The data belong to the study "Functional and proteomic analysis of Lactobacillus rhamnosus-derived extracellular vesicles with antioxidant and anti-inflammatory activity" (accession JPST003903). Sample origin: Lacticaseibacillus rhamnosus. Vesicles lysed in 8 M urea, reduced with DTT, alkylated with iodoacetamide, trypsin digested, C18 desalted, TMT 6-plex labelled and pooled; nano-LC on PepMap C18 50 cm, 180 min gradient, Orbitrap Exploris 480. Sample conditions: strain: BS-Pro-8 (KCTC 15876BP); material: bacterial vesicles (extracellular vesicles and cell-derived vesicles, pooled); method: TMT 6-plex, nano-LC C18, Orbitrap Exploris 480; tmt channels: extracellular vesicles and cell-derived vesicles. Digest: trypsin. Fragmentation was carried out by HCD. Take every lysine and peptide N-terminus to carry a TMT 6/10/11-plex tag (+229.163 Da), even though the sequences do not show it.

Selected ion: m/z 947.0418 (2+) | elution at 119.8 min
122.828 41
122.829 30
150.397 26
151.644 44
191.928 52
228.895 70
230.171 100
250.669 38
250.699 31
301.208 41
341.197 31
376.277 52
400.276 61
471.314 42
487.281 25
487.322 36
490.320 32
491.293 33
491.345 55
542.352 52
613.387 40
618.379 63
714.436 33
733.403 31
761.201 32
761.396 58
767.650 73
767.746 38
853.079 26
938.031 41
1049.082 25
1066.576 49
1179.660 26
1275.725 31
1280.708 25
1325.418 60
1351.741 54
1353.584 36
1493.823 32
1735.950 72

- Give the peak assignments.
  376.277	y1 +K
490.320	y2 +N
618.379	y3 +Q
733.403	y4 +D
1066.576	y7 +GYL
1179.660	y8 +L
1280.708	y9 +T
1351.741	y10 +A
1493.823	y12 +AA
301.208	b1 +A
400.276	b2 +V
471.314	b3 +A
542.352	b4 +A
613.387	b5 +A
714.436	b6 +T
1275.725	b11
230.171	intact tag

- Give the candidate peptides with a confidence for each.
  AVAAATLGYLDQNK (prob. 90%)

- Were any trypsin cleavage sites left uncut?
  No, none.

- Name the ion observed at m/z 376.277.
  What appears at m/z 376.277 is y1, namely the last residue (K), charge 1+.

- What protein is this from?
  Amidohydrolase (HWN39_05350, A0A7Y7UJK1), residues 383 to 396 (not unique: other genes encoding it, 3).